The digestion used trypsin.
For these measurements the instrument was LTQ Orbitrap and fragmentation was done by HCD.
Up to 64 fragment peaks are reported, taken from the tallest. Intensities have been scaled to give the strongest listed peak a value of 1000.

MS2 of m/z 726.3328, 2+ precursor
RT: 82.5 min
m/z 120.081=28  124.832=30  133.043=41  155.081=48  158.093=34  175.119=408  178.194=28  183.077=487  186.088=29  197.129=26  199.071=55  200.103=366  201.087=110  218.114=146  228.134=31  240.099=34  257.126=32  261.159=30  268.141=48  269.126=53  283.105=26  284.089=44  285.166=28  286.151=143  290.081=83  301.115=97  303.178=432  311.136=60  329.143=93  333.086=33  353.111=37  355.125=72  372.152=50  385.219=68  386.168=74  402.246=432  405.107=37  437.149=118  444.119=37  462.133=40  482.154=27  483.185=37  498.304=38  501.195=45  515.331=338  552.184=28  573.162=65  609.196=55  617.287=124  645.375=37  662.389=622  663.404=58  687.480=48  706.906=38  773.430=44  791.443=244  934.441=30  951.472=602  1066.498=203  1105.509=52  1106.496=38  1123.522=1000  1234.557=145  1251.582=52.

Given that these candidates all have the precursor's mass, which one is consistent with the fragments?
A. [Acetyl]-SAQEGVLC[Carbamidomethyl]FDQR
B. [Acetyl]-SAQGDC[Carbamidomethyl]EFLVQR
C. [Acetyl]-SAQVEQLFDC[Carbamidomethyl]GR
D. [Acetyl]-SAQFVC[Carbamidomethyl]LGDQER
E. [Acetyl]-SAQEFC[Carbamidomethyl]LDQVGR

Candidate B: [Acetyl]-SAQGDC[Carbamidomethyl]EFLVQR. The b and y ions that match come to 6 for A, 13 for B, 5 for C, 5 for D and 5 for E.

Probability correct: 99%
Annotation:
- immonium F, 120.081
- immonium C(cam), 133.043
- y1-NH3, 158.093
- y1, 175.119
- b2-H2O, 183.077
- int(QG), 186.088
- int(AQ), 200.103
- b2, 201.087
- int(VQ), 228.134
- int(AQG), 257.126
- int(FL), 261.159
- y2-H2O, 285.166
- y2-NH3, 286.151
- int(C[Carbamidomethyl]E), 290.081
- int(QGD), 301.115
- y2, 303.178
- b3-H2O, 311.136
- b3, 329.143
- int(GDC[Carbamidomethyl]), 333.086
- int(AQGD), 372.152
- y3-NH3, 385.219
- b4, 386.168
- y3, 402.246
- int(DC[Carbamidomethyl]E), 405.107
- int(C[Carbamidomethyl]EF), 437.149
- b5-H2O, 483.185
- y4-NH3, 498.304
- b5, 501.195
- y4, 515.331
- y10-H2O++, 617.287
- y5-NH3, 645.375
- y6-H2O, 773.430
- y6, 791.443
- y7-NH3, 934.441
- y7, 951.472
- y8, 1066.498
- y9-H2O, 1105.509
- y9-NH3, 1106.496
- y9, 1123.522
- y10-NH3, 1234.557
- y10, 1251.582